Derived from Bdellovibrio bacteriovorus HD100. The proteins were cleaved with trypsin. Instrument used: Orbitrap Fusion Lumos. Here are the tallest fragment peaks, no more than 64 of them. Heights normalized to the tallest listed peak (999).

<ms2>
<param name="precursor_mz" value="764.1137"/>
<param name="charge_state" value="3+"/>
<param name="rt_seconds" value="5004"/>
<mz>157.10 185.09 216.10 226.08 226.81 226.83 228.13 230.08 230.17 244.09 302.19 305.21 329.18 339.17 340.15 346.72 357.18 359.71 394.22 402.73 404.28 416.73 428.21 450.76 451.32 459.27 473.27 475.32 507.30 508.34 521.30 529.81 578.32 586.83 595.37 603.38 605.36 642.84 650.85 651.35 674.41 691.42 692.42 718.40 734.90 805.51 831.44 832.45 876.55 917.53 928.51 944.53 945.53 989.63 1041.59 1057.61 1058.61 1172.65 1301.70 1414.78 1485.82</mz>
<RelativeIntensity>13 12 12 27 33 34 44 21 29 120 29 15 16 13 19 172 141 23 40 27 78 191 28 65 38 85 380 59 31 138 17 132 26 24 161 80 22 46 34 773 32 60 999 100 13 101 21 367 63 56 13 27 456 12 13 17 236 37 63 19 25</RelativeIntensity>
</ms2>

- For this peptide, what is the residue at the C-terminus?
  Lysine, symbol K.

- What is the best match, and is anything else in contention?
  (tmtpro)-VAQDNIINELALPSGK(tmtpro) (99%)

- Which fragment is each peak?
  692.42,y4
945.53,b6
832.45,b5
1058.61,b7
346.72,y4^2+
595.37,y3
357.18,int. INE
508.34,y2
244.09,int. QD
805.51,y5
718.40,b4
603.38,b3
404.28,b1
1301.70,b9
876.55,y6
475.32,b2
917.53,a6
228.13,int. NI
451.32,y1
1172.65,b8
674.41,y4-H2O
428.21,int. NELA
1485.82,b11
230.08,int. DN
1414.78,b10
305.21,cleaved tag
157.10,int. PS-CO
339.17,int. INE-H2O
1041.59,b7-NH3
928.51,b6-NH3
216.10,int. QD-CO
989.63,y7
185.09,int. PS

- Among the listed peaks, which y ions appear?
  y1, y2, y3, y4, y5, y6 and y7.

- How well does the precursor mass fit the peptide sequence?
  Computed m/z 764.1136, giving +0.1 ppm error.

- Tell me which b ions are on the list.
  b1, b2, b3, b4, b5, b6, b7, b8, b9, b10 and b11.